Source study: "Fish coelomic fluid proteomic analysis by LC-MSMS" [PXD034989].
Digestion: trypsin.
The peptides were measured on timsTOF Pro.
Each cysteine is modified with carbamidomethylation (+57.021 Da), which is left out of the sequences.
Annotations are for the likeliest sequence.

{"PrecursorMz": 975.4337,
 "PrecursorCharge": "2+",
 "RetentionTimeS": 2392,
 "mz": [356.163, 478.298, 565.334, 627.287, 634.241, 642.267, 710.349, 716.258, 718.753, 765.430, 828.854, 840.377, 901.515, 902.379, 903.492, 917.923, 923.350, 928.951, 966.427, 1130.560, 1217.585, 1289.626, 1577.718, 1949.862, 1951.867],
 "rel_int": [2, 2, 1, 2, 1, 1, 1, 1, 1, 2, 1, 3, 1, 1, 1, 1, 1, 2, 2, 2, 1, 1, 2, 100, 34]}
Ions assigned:
478.298,y4
565.334,y5
1130.560,y11
1217.585,y12
1577.718,y15
917.923,y18²⁺
828.854,b17²⁺
902.379,b18²⁺
966.427,parent-H2O²⁺
1949.862,parent
Best candidate: DGVTCEASNDHGAASLAFK
Posterior probability: 90%
Elemental formula: C80H124N24O31S
Calculated mass: 1948.8585 Da
Precursor error: -2.9 ppm
Backbone bonds with an ion: 8 of 18